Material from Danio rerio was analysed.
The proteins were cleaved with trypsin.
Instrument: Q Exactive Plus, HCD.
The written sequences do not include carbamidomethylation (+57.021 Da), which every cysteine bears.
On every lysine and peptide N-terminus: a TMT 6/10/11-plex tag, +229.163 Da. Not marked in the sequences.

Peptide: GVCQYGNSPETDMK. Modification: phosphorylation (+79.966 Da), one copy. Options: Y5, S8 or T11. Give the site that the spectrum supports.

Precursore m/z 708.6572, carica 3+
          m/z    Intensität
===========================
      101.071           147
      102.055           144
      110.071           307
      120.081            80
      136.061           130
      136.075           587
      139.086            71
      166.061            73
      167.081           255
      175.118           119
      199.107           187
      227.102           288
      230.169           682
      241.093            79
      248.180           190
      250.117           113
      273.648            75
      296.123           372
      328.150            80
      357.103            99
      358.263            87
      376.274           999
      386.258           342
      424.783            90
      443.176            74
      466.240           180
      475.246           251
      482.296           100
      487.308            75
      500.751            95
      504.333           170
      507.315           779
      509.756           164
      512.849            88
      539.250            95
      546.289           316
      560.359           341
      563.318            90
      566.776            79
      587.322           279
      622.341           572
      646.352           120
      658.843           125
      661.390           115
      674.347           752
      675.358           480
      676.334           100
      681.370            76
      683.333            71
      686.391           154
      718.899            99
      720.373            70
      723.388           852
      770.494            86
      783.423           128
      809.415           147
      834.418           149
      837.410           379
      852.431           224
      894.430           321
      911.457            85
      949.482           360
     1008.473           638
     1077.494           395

b5 at 837.410, b6 at 894.430 and b7 at 1008.473 can be explained by S8 but not by Y5. On the basis of y6^2 at 475.246, y4 at 723.388 and y6 at 949.482, the site that fits is S8, not T11. The modification lies on S8, hence GVCQYGNS(+79.97)PETDMK.

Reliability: firm
Annotation: 376.27 is y1; 507.32 is y2; 622.34 is y3; 723.39 is y4; 852.43 is y5; 949.48 is y6; 475.25 is y6^2; 386.26 is b2; 546.29 is b3; 674.35 is b4; 837.41 is b5; 894.43 is b6; 1008.47 is b7; 834.42 is y5-H2O; 466.24 is y6-H2O^2; 509.76 is y7-H3PO4^2; 566.78 is y8-H3PO4^2; 1077.49 is b8-H3PO4; 358.26 is a2; 646.35 is a4; 809.42 is a5; 199.11 is int PE-CO; 227.10 is int PE; 328.15 is int PET; 443.18 is int PETD; 101.07 is imm(Q); 102.06 is imm(E); 136.08 is imm(Y); 230.17 is cleaved tag